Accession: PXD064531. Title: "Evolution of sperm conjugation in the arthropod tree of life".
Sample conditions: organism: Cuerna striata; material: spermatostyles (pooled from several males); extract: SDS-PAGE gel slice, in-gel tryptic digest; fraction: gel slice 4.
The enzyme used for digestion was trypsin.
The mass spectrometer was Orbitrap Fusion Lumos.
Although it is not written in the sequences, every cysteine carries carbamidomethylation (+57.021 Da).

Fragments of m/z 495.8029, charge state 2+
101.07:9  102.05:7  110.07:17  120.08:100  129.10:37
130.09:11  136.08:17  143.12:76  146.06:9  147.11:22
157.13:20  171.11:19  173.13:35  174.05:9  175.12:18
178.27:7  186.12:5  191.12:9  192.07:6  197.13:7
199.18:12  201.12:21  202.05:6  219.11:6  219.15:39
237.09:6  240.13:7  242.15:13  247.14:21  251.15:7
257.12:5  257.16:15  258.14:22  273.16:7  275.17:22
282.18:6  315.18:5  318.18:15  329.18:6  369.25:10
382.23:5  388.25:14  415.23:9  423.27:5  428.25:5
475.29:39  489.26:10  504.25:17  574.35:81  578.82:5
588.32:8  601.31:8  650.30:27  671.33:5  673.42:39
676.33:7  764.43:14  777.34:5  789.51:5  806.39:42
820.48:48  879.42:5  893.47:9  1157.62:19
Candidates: {"GIFVVSIQK": "firm, 99%"}
Chemical formula: C47H79N11O12
Monoisotopic mass: 989.5910 Da
Precursor mass error: +0.3 ppm
Share of listed intensity explained: 63%
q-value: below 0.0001
Measured neutral mass: 989.591 Da
Stretches of unproven order: G1-I2
Fragment ions:
| m/z | ion |
|---|---|
| 147.11 | y1 |
| 275.17 | y2 |
| 388.25 | y3 |
| 475.29 | y4 |
| 574.35 | y5 |
| 673.42 | y6 |
| 820.48 | y7 |
| 171.11 | b2 |
| 318.18 | b3 |
| 129.10 | y1-H2O |
| 130.09 | y1-NH3 |
| 257.16 | y2-H2O |
| 258.14 | y2-NH3 |
| 143.12 | a2 |
| 173.13 | internal SI-CO |
| 201.12 | internal SI |
| 219.15 | internal FV-CO |
| 242.15 | internal IQ |
| 247.14 | internal FV |
| 329.18 | internal SIQ |
| 428.25 | internal VSIQ |
| 101.07 | Q immonium |
| 120.08 | F immonium |